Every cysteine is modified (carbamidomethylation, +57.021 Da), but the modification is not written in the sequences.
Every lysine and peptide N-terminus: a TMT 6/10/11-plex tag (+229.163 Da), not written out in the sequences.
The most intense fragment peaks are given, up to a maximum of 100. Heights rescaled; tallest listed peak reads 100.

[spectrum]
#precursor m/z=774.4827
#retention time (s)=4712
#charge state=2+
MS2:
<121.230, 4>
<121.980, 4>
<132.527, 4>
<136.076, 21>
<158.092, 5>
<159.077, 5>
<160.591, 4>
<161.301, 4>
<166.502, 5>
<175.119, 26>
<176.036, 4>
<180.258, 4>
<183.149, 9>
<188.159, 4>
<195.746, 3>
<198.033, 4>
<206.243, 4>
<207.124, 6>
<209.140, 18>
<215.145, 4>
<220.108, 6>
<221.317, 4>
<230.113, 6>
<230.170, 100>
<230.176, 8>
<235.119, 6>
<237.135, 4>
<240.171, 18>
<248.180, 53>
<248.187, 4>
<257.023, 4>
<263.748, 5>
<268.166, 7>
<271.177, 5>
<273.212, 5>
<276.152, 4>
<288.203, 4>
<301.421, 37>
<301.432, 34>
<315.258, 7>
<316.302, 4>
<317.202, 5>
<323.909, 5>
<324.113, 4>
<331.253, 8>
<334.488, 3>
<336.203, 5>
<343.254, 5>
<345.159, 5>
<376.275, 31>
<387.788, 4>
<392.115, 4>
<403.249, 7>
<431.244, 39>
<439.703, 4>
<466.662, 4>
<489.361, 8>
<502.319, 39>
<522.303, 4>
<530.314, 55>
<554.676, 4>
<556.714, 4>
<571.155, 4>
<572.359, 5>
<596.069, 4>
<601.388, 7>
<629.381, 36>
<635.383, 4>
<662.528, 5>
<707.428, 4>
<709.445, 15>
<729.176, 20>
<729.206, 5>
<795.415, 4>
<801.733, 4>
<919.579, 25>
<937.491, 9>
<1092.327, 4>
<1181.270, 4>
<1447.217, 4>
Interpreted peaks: {"y1": 376.275, "y2": 489.361, "y4": 709.445, "y6": 919.579, "b1": 317.202, "b2": 431.244, "b3": 530.314, "b4": 629.381, "a2": 403.249, "a3": 502.319, "a4": 601.388, "internal PIG": 268.166, "imm Y": 136.076, "cleaved tag": 230.170}
First choice: SNVVPIGYIK 0.99
Elemental formula: C67[13C]8H124N14[15N]2O18
Precursor mass error: +1.3 ppm
Matched intensity: 45%
Bonds covered: 7 of 9
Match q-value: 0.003
From protein: Armadillo repeat-containing protein 3 (Armc3, A2AU72)

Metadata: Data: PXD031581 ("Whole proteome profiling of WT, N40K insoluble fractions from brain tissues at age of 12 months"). Sample from Mus musculus. Sample details: run type: fraction series; material: hippocampus; time: 12 months of age; extract: RIPA-insoluble fraction (8 M urea, 2% SDS); tmt mix: wild type and N40K transgenic; fraction: 25. Digestion of the proteins employed trypsin. Instrument = Q Exactive HF; fragmentation = HCD.